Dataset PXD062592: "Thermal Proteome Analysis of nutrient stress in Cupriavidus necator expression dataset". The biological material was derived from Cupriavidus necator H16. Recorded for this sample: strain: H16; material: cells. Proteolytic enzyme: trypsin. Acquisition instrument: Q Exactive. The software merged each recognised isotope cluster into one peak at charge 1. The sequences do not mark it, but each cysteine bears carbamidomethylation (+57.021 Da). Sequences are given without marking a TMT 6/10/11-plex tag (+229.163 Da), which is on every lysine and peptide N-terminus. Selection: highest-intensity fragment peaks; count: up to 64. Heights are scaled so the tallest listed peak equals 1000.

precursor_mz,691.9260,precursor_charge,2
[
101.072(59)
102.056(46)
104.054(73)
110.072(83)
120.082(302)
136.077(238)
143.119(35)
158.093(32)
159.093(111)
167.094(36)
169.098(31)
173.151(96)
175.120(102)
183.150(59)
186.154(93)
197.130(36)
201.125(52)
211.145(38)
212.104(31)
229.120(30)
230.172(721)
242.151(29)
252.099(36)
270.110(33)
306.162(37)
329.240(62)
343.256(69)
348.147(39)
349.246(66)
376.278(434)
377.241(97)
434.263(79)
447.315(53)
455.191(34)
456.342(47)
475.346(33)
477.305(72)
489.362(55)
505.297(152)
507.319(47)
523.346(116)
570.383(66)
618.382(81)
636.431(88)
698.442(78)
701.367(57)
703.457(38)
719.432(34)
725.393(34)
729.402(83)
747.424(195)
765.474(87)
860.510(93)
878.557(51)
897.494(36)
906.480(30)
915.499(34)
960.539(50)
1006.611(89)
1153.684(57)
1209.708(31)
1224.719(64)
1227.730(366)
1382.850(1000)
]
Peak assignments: 376.278: y1; 523.346: y2; 636.431: y3; 765.474: y4; 878.557: y5; 1006.611: y7; 377.241: b1; 434.263: b2; 505.297: b3; 618.382: b4; 747.424: b5; 860.510: b6; 349.246: a1; 477.305: a3; 719.432: a5; 1382.850: parent; 242.151: int(GAI); 102.056: E immonium; 120.082: F immonium; 230.172: tag ion
Shortlist:
#1 FGAIELFK | 99%
Calculated mass: 1381.8375 Da
Mass error: -0.1 ppm
Bonds covered: 7 of 7
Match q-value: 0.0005
Observed mass: 1381.837 Da
Residues the ladder does not order: none